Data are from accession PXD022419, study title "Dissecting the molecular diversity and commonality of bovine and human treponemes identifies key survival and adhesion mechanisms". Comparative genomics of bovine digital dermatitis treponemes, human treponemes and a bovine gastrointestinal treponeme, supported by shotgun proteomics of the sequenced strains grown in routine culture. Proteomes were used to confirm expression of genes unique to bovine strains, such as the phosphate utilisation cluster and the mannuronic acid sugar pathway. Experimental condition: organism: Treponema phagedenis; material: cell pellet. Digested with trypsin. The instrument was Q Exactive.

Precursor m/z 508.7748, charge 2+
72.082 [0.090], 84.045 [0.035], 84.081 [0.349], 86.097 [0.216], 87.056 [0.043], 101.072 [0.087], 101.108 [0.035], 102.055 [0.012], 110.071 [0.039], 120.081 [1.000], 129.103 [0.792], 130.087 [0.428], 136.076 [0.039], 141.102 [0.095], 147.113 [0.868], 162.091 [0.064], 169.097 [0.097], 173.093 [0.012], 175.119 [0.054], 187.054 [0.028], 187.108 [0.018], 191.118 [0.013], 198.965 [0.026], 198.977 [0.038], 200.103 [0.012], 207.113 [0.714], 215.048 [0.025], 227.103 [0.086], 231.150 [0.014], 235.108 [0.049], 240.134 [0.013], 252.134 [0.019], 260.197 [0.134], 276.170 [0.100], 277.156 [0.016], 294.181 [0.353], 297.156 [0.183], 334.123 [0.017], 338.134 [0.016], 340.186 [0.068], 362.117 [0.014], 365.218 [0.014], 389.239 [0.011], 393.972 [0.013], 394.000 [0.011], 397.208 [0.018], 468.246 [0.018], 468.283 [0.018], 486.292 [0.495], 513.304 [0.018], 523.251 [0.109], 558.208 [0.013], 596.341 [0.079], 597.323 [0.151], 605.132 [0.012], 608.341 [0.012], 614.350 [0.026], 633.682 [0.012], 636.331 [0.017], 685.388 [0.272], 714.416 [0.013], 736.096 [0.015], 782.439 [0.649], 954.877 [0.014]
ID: SFPAQPEIK
Confidence: confident
Calculated monoisotopic mass: 1015.5338 Da
Mass error: +1.2 ppm
Share of listed intensity explained: 85%
Bonds covered: 7 of 8
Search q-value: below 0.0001
Protein match: Uncharacterized protein (FUT82_05430, A0A0B7GX56)
Position in protein: 270-278
Neutral mass: 1015.535 Da
Fragment annotation: 147.113 [y1]; 260.197 [y2]; 389.239 [y3]; 486.292 [y4]; 614.350 [y5]; 685.388 [y6]; 782.439 [y7]; 235.108 [b2]; 129.103 [y1-H2O]; 130.087 [y1-NH3]; 468.283 [y4-H2O]; 596.341 [y5-H2O]; 597.323 [y5-NH3]; 207.113 [a2]; 141.102 [int. PA-CO]; 169.097 [int. PA]; 200.103 [int. AQ]; 227.103 [int. PE]; 297.156 [int. PAQ]; 340.186 [int. PEI]; 468.246 [int. QPEI]; 523.251 [int. PAQPE]; 636.331 [int. PAQPEI]; 84.045 [E-H2O immonium]; 84.081 [K-NH3 immonium]; 86.097 [L/I immonium]; 101.072 [Q immonium]; 101.108 [K immonium]; 102.055 [E immonium]; 120.081 [F immonium]